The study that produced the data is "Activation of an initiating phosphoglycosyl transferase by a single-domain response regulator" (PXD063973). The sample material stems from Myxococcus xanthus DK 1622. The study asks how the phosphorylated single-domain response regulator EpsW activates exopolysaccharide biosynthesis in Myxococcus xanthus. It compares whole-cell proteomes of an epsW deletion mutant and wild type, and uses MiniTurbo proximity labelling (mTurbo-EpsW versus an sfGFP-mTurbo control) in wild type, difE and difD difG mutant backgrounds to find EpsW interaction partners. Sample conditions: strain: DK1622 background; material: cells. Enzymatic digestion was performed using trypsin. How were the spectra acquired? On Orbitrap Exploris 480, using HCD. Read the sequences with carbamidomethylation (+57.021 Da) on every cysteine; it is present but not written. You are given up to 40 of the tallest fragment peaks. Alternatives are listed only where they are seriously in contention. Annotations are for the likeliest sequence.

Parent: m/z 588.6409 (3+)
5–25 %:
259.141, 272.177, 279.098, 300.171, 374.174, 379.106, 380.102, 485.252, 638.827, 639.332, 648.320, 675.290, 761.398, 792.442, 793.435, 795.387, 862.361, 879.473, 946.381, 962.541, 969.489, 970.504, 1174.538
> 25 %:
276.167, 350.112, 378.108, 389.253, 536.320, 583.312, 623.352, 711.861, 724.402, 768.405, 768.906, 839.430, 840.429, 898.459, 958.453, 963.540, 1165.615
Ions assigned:
| m/z | ion |
|---|---|
| 648.320 | y5 |
| 761.398 | y6 +L |
| 898.459 | y7 +H |
| 969.489 | y8 +A |
| 485.252 | y8^2+ |
| 1165.615 | y10 +PV |
| 583.312 | y10^2+ |
| 711.861 | y13^2+ +GAE |
| 768.405 | y14^2+ +L |
| 638.827 | y11-18^2+ |
| 639.332 | y11-18^2+ isotope |
| 768.906 | y14^2+ isotope |
Possible identities:
1. DLLGAEPVAHLESAWR | 0.99
Modifications: none | Intensity explained: 37% | Backbone bonds with an ion: 7 of 15 | From protein: TssC1 N-terminal domain-containing protein (MXAN_0113, Q1DG27) | Residues: 222-237 | Measured neutral mass: 1762.901 Da